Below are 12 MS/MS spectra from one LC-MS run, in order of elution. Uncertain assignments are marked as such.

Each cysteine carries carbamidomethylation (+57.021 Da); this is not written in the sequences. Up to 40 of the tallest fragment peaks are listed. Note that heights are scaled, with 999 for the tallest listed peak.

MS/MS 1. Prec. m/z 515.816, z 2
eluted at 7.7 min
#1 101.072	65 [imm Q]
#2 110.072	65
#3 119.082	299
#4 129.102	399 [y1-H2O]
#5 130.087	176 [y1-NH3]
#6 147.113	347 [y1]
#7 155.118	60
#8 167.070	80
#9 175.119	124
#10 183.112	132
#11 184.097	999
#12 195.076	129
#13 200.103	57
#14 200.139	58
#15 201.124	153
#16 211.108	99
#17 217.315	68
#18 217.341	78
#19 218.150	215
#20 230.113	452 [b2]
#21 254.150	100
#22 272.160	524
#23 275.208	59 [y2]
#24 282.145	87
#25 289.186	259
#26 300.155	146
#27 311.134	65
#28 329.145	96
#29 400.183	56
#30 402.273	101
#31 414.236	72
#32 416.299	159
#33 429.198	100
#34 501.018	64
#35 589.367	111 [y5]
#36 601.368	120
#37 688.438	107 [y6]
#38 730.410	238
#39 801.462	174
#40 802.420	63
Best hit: TQLVSNLKK, 85%

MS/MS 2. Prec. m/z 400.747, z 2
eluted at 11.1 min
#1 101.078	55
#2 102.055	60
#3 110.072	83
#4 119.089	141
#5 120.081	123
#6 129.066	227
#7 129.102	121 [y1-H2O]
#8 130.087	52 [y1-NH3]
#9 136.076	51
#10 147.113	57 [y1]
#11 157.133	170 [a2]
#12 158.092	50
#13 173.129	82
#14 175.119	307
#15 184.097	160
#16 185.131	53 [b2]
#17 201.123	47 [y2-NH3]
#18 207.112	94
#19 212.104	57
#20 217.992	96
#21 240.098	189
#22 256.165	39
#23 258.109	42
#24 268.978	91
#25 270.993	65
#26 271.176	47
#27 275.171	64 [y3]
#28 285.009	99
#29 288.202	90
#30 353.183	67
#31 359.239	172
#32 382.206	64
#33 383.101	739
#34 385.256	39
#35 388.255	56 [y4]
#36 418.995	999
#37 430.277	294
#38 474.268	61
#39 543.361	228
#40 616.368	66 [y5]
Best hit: ALK(+100.02)LGAK, 80%

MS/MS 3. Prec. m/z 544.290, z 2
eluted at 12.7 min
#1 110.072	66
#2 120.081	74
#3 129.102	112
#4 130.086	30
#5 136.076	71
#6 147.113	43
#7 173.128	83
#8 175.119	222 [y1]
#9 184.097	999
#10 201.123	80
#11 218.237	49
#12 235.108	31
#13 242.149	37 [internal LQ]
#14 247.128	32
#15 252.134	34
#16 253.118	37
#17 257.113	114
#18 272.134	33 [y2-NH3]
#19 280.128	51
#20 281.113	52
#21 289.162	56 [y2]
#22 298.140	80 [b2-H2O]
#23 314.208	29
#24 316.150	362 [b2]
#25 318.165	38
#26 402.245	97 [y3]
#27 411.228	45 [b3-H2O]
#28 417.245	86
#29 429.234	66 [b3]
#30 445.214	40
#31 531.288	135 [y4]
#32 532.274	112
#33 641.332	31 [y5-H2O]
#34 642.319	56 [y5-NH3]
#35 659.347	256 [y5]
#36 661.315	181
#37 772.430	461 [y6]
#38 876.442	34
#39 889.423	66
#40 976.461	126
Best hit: SK(+100.02)LQELNR, 99%

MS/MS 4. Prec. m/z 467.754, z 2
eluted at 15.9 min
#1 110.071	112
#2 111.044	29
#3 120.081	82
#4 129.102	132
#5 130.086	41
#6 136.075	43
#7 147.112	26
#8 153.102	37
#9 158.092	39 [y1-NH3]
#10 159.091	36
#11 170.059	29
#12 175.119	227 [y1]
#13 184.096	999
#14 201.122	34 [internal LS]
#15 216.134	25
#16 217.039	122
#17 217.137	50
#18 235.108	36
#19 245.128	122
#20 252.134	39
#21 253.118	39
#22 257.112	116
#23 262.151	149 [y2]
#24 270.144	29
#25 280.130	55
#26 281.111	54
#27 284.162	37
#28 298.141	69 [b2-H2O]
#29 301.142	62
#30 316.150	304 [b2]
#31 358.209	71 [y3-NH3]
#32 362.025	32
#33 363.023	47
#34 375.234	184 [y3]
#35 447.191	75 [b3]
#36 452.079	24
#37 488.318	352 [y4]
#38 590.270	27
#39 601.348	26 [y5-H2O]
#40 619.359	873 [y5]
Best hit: SK(+100.02)MLLSR, 90%

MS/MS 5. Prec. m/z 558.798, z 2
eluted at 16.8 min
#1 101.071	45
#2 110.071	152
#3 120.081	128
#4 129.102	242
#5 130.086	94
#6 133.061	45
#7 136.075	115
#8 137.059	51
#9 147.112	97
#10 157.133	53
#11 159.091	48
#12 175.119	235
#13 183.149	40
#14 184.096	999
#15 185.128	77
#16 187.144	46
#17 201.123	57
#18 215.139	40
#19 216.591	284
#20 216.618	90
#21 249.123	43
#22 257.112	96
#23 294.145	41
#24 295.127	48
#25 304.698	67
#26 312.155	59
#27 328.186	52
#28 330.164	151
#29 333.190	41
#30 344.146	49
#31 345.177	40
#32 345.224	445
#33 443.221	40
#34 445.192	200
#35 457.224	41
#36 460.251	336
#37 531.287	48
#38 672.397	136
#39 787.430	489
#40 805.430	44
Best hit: no confident match

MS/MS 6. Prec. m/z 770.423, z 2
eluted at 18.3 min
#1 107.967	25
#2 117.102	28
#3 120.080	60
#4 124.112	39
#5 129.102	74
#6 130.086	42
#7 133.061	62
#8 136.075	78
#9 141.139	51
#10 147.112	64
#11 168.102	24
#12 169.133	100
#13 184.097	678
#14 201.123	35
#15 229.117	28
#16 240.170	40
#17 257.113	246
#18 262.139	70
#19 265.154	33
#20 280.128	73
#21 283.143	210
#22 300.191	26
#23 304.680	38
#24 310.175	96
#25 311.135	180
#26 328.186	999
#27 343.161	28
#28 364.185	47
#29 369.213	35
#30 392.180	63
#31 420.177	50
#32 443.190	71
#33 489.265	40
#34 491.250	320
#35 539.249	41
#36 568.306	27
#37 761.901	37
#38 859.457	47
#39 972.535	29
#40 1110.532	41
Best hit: no reliable match

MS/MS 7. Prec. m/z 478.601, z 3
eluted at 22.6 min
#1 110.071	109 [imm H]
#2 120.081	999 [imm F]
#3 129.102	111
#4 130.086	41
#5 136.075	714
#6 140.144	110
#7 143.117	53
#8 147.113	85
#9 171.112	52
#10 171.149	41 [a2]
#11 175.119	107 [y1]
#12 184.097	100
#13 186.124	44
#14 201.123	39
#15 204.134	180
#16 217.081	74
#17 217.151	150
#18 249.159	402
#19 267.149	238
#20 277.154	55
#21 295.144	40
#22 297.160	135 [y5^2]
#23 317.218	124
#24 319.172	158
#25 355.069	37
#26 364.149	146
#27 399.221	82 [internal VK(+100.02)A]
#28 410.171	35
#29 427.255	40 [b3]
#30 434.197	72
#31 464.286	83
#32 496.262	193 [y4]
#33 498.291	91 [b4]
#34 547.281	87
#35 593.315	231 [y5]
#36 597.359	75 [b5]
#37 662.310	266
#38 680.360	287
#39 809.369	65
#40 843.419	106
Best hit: VVK(+100.02)AVPFPPSHR, 75%
Another precursor seems to contribute: FFDIDSGR [z=2] - b2 295.144, y3 319.172, b3 410.171, y4 434.197, y5 547.281, y6 662.310

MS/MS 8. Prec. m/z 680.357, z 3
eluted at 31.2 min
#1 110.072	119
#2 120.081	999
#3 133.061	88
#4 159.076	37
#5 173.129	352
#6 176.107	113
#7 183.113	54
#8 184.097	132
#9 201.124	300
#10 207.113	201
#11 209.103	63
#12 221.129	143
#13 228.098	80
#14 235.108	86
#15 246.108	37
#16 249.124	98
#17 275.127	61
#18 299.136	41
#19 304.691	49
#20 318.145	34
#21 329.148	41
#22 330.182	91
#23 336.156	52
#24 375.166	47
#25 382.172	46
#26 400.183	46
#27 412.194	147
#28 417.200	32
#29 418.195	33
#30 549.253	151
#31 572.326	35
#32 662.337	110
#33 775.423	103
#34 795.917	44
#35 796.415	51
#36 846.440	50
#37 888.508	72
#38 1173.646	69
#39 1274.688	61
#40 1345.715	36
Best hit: none found

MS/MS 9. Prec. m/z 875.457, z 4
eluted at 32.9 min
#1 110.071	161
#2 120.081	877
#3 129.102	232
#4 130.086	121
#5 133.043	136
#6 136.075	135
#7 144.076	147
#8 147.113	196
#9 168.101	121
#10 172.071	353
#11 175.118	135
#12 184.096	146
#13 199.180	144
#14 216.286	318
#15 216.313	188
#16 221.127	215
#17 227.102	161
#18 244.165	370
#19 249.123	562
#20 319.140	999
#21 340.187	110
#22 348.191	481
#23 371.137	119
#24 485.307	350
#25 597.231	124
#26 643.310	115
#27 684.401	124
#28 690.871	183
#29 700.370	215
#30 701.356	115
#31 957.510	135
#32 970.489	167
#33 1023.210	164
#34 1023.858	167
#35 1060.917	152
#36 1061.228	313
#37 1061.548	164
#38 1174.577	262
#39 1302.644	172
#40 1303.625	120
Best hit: none found

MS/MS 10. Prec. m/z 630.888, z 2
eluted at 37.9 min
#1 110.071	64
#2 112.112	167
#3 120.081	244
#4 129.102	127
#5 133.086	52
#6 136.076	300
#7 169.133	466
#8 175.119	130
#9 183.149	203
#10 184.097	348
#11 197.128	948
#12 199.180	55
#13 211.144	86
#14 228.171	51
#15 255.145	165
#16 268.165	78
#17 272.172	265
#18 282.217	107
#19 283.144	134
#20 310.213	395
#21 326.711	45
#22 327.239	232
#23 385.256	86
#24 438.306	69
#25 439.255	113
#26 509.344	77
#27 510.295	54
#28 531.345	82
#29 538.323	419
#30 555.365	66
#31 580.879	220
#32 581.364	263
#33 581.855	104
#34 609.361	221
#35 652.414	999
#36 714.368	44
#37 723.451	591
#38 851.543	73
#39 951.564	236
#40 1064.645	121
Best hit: no peptide assigned

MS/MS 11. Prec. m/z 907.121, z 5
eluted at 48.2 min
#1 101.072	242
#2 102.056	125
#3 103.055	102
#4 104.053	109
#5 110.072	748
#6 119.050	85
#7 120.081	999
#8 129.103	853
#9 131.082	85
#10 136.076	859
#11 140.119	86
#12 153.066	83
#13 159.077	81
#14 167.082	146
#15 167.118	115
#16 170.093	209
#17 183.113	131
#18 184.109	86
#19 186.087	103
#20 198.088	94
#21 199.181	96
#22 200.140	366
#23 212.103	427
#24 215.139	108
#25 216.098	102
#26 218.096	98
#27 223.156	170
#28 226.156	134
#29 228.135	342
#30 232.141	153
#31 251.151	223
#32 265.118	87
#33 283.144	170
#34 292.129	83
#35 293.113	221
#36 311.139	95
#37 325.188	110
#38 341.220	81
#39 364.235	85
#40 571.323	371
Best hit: unknown

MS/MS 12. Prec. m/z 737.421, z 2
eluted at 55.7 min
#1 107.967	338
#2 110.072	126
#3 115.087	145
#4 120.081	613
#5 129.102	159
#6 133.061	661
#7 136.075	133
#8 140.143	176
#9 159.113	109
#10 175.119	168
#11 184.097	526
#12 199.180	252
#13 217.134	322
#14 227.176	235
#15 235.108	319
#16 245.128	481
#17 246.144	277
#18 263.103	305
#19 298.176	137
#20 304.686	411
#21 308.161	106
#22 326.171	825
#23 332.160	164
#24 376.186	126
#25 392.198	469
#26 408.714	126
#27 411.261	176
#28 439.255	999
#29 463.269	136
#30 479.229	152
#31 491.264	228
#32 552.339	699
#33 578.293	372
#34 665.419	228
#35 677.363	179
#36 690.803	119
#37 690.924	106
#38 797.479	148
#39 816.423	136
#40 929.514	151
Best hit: no peptide assigned

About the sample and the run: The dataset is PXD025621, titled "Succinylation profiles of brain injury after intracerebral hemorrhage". Organism of origin: Mus musculus. The study asks how lysine succinylation of brain proteins changes after intracerebral hemorrhage in mice. Hemorrhage was induced by collagenase injection into the left striatum, with saline-injected sham controls. Brain tissue was taken 3 days later for label-free quantitative succinylproteomics, with three biological replicates per group. Conditions of this sample: strain: C57BL/6; material: brain tissue; treatment: sham (saline injection); time: 3 days after surgery; extract: succinyllysine-enriched peptides. Proteins were subjected to digestion with trypsin. For these measurements the instrument was Q Exactive HF and fragmentation was done by HCD.